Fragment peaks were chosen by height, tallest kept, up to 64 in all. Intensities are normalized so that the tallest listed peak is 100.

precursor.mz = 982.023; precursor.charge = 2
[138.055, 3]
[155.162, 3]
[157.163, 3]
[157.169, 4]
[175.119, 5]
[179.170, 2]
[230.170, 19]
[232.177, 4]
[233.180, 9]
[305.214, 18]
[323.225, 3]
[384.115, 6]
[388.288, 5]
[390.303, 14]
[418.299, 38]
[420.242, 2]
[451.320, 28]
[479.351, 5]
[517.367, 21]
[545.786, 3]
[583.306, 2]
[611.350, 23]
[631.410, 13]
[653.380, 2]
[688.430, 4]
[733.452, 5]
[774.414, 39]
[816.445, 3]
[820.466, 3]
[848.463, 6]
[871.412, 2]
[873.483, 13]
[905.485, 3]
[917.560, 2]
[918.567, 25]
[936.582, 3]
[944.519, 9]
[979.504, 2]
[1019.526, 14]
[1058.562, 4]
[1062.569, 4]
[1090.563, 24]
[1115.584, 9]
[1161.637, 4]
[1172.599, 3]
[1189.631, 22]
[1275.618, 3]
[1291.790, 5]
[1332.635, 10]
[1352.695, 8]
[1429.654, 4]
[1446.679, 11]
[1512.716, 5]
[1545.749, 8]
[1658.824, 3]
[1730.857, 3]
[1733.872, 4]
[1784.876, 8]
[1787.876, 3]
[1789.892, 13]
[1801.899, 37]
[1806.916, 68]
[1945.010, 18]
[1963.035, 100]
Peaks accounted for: 451.320 y1 +K[TMTpro], 611.350 y2 +C[Carbamidomethyl], 774.414 y3 +Y, 873.483 y4 +V, 944.519 y5 +A, 1058.562 y6 +N, 1115.584 y7 +G, 1275.618 y8 +C[Carbamidomethyl], 1332.635 y9 +G, 1446.679 y10 +N, 1545.749 y11 +V, 418.299 b1 +[TMTpro]-L, 517.367 b2 +V, 631.410 b3 +N, 688.430 b4 +G, 848.463 b5 +C[Carbamidomethyl], 905.485 b6 +G, 1019.526 b7 +N, 1090.563 b8 +A, 1189.631 b9 +V, 1352.695 b10 +Y, 1512.716 b11 +C[Carbamidomethyl], 1429.654 y10-NH3, 1172.599 b9-NH3, 390.303 a1, 820.466 a5, 1062.569 a8, 1161.637 a9, 1963.035 prec, 305.214 cleaved tag
Ranking: {"[TMTpro]-LVNGC[Carbamidomethyl]GNAVYC[Carbamidomethyl]K[TMTpro]": "99%"}
Theoretical neutral mass: 1962.0312 Da | Protein: Catalase (CAT, A0A9F2WGG4) | Neutral mass: 1962.031 Da

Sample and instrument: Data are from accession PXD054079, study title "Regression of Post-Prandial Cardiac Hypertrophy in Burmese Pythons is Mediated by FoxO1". Taxon: Python bivittatus. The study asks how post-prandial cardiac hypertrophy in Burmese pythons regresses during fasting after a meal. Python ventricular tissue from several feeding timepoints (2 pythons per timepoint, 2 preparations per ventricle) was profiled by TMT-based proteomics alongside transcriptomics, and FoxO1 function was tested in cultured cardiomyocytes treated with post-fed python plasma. Recorded for this sample: material: heart ventricle tissue; mixed: pooled feeding timepoints (TMT multiplex). The proteins underwent trypsin digestion. Spectrometer: Q Exactive HF-X. Multiply charged fragments may be listed at their singly charged m/z, since the data were charge-deconvoluted.